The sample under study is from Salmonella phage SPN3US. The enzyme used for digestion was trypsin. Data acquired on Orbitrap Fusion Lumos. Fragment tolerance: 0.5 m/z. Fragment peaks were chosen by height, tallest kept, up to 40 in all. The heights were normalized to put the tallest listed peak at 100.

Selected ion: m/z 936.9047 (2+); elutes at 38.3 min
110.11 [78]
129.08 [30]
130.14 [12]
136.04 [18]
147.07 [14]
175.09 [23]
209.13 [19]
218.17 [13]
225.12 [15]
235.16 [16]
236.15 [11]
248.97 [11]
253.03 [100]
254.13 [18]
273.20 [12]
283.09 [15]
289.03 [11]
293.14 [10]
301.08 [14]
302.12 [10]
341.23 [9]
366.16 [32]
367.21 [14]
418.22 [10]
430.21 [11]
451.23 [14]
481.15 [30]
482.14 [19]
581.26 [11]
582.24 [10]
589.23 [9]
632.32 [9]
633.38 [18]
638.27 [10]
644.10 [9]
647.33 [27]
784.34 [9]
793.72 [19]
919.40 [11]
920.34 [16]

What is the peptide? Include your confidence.
1. DHLDYHGDMAHYEAAK (99%)

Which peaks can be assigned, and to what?
b2 253.03 | H immonium 110.11 | b3 366.16 | y1-18 129.08 | b4 481.15 | Y immonium 136.04 | y8 920.34 | a2 225.12 | y1 147.07 | y2 218.17 | y3 289.03 | y5 581.26 | y4 418.22 | b5 644.10

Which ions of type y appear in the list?
y1, y2, y3, y4, y5 and y8.

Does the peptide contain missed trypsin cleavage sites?
None were missed.

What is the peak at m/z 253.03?
That peak, m/z 253.03, is b2: the first 2 residues (DH), charge 1+.